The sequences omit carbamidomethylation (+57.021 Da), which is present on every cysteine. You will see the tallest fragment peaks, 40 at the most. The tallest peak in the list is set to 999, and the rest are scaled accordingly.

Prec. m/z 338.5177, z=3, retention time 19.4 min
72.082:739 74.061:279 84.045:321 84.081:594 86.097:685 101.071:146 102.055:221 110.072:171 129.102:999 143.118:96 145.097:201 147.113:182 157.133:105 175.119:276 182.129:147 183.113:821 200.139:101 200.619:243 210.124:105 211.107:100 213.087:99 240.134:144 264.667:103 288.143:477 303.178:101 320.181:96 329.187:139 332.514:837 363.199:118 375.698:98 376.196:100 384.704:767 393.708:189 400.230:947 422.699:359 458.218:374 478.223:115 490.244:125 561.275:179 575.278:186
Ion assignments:
72.082  immonium V
84.045  immonium E-H2O
84.081  immonium K-NH3
101.071  a1
102.055  immonium E
175.119  y1
200.139  a2
200.619  y3²⁺
210.124  b2-H2O
211.107  b2-NH3
264.667  y4²⁺
303.178  y2
320.181  y5-H2O²⁺
329.187  y5²⁺
332.514  prec-H2O³⁺
384.704  y6-H2O²⁺
393.708  y6²⁺
400.230  y3
Putative peptide: QVEEKPQR
ID confidence: 99%
Mods: none; Theoretical neutral mass: 1012.5302 Da; Precursor error: +1.1 ppm; Species: Homo sapiens

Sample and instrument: Derived from Homo sapiens. Experimental condition: material: glioblastoma cell line cells. Method used for fragmentation: HCD.